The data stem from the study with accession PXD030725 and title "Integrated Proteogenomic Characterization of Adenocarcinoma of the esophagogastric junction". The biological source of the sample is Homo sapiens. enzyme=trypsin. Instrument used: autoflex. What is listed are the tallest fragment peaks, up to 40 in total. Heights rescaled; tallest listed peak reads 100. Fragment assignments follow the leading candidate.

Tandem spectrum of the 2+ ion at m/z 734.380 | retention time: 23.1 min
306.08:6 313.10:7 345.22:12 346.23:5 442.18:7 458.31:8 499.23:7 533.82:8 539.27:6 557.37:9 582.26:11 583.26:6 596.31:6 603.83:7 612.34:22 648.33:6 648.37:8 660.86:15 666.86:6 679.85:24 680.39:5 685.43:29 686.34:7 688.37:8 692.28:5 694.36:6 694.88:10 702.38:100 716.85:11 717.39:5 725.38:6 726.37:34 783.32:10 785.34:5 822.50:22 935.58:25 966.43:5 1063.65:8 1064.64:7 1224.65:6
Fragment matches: y3 (345.22), y4 (458.31), y5 (557.37), y6 (685.43), y7 (822.50), y8 (935.58), y9 (1063.65), y10^2 (612.34), y11^2 (660.86), b6 (783.32), y10-NH3^2 (603.83), b5-CH4SO (582.26), prec-CH4SO^2 (702.38), prec-H2O^2 (725.38), int. PC[+57.0215]QL (499.23)
Suggested sequence: M[+15.9949]PC[+57.0215]QLHQVIVAR (very strong)
Calculated mass: 1466.7486 Da
Intensity explained: 58%
Backbone bonds with an ion: 9 of 11
Source protein: Calpain-2 catalytic subunit (CAPN2, P17655)